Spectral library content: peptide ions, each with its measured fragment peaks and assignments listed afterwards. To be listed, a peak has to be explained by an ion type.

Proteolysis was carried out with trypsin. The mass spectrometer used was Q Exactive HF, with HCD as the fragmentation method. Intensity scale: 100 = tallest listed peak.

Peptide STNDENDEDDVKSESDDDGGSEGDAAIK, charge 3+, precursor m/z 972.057
BEGIN PEAKS
840.87/100 [y(17) 2+]
904.44/97 [y(10)]
574.32/86 [y(6)]
143.08/67 [int AA]
1336.55/65 [y(14)]
1184.49/63 [y(23) 2+]
418.16/62 [b(4)]
1552.62/60 [y(16)]
1134.49/58 [y(12)]
260.20/57 [y(2)]
230.08/53 [int ND]
331.23/53 [y(3)]
189.09/53 [b(2)]
161.09/52 [a(2)]
129.10/51 [y(1)-H2O]
847.41/51 [y(9)]
402.27/47 [y(4)]
1127.46/45 [y(22) 2+]
147.11/40 [y(1)]
359.12/39 [int NDE]
1019.47/37 [y(11)]
1249.00/34 [y(24) 2+]
1005.42/34 [y(20) 2+]
130.09/33 [y(1)-NH3]
947.91/32 [y(19) 2+]
1060.93/28 [y(21)-H2O 2+]
1240.49/27 [y(24)-NH3 2+]
216.10/26 [int TN]
202.08/24 [int GGS]
400.15/23 [b(4)-H2O]
END PEAKS
P(correct): 99%

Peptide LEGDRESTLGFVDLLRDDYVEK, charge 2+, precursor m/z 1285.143
BEGIN PEAKS
1016.50/100 [b(18) 2+]
1150.60/71 [y(9)]
1276.13/59 [precursor-H2O 2+]
1419.67/58 [b(13)]
1078.05/49 [y(18) 2+]
958.98/35 [b(17) 2+]
1212.08/33 [b(21) 2+]
1164.07/33 [y(20) 2+]
538.28/12 [y(4)]
653.31/12 [y(5)]
700.32/9 [b(6)]
1069.54/7 [y(18)-NH3 2+]
1155.56/7 [y(20)-NH3 2+]
1147.56/7 [b(20) 2+]
571.28/6 [b(5)]
901.47/6 [b(16) 2+]
1304.65/6 [b(12)]
1001.49/6 [b(9)]
1133.58/5 [y(9)-NH3]
1098.03/5 [b(19) 2+]
1007.99/5 [b(18)-NH3 2+]
276.15/5 [y(2)]
768.34/4 [y(6)]
1132.59/4 [y(9)-H2O]
1155.07/3 [y(20)-H2O 2+]
1069.05/3 [y(18)-H2O 2+]
1203.57/3 [b(21)-NH3 2+]
1569.78/3 [y(13) isotope]
258.14/3 [y(2)-H2O]
924.44/3 [y(7)]
1248.61/3 [y(10)-NH3]
1364.70/3 [y(11)]
888.40/3 [b(8)]
129.10/3 [y(1)-H2O]
672.33/3 [a(6)]
1568.78/3 [y(13)]
1037.51/3 [y(8)]
1127.05/3 [y(19)-NH3 2+]
787.35/3 [b(7)]
END PEAKS
P(correct): 99%

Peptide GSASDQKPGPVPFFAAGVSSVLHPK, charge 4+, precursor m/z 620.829
BEGIN PEAKS
120.08/100 [imm(F)]
767.44/85 [y(7)]
129.10/56 [y(1)-H2O]
923.53/54 [y(9)]
244.16/53 [y(2)]
110.07/47 [imm(H)]
217.13/35 [int PF-CO]
245.13/33 [int PF]
198.09/31 [b(3)-H2O]
351.20/30 [int PGPV]
994.56/30 [y(10)]
117.07/27 [a(2)]
1065.60/25 [y(11)]
392.19/25 [int PFF]
463.23/22 [int PFFA]
381.22/21 [y(3)]
680.40/20 [y(6)]
494.31/19 [y(4)]
1024.50/17 [b(11)]
145.06/17 [b(2)]
131.08/16 [int SA-CO]
728.90/16 [y(14) 2+]
127.09/16 [int PG-CO]
866.51/15 [y(8)]
593.38/14 [y(5)]
127.05/13 [b(2)-H2O]
155.08/12 [int PG]
159.08/11 [int SA]
1212.66/11 [y(12)]
384.22/11 [y(7) 2+]
591.29/9 [int PFFAAG]
147.11/9 [y(1)]
903.99/8 [y(18) 2+]
437.25/8 [int SVLH]
219.11/8 [int FA]
226.15/7 [y(2)-H2O]
1456.78/7 [y(14)]
533.30/7 [y(11) 2+]
534.27/7 [int PFFAA]
244.09/7 [int DQ]
331.12/6 [int SDQ]
END PEAKS
P(correct): 99%

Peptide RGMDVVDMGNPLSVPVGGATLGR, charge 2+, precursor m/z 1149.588
BEGIN PEAKS
773.36/100 [b(7)]
1141.07/72 [precursor-NH3 2+]
1525.81/61 [y(16)]
460.19/61 [b(4)]
1140.58/22 [precursor-H2O 2+]
827.47/19 [y(9)]
1471.70/18 [b(14)]
1223.71/14 [y(13)]
1075.46/13 [b(10)]
810.44/12 [y(9)-NH3]
1838.97/12 [y(19)]
175.12/10 [y(1)]
1443.70/7 [a(14)]
157.11/7 [y(1)-H2O]
756.33/7 [b(7)-NH3]
443.17/5 [b(4)-NH3]
1394.77/5 [y(15)]
658.33/5 [b(6)]
926.54/5 [y(10)]
1640.82/4 [y(17)]
904.40/4 [b(8)]
1285.60/4 [b(12)]
1058.43/3 [b(10)-NH3]
1013.57/3 [y(11)]
559.26/3 [b(5)]
1372.62/3 [b(13)]
1739.88/3 [y(18)]
382.21/3 [int GNPL]
631.35/3 [y(7)]
328.20/2 [y(3)-NH3]
1667.82/2 [b(16)]
1206.68/2 [y(13)-NH3]
345.22/2 [y(3)]
1454.67/2 [b(14)-NH3]
1337.73/2 [y(14)]
614.32/2 [y(7)-NH3]
961.42/2 [b(9)]
1354.60/2 [b(13)-H2O]
1320.72/2 [y(14)-NH3]
574.33/2 [y(6)]
483.25/2 [int PVGGAT]
END PEAKS
P(correct): 99%

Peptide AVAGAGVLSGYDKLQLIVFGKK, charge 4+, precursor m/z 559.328
BEGIN PEAKS
143.12/100 [a(2)]
129.10/46 [y(1)-H2O]
798.46/44 [y(14) 2+]
855.00/30 [y(15) 2+]
171.11/25 [b(2)]
578.36/19 [y(5)]
479.30/18 [y(4)]
754.94/17 [y(13) 2+]
1045.67/14 [y(9)]
932.59/13 [y(8)]
332.23/12 [y(3)]
257.12/12 [int AGAG]
186.12/12 [int GK]
136.08/11 [imm(Y)]
129.07/10 [int AG]
147.11/10 [y(1)]
691.45/10 [y(6)]
804.53/9 [y(7)]
120.08/9 [imm(F)]
427.23/9 [b(6)]
285.15/8 [int GAGV]
244.13/8 [int DK]
186.09/7 [int GAG]
933.04/7 [y(17) 2+]
333.19/7 [int FGK]
200.10/6 [int AGA]
101.07/6 [imm(Q)]
587.39/6 [y(10) 2+]
201.12/6 [int LS]
183.11/6 [int LS-H2O]
228.13/6 [int VAG]
1288.79/6 [y(11)]
1173.76/5 [y(10)]
242.15/4 [b(3)]
130.09/4 [y(1)-NH3]
423.15/4 [int SGYD]
644.90/4 [y(11) 2+]
904.53/4 [y(16) 2+]
299.17/4 [b(4)]
726.43/4 [y(12) 2+]
173.13/4 [int LS-CO]
526.30/4 [b(7)]
END PEAKS
P(correct): 99%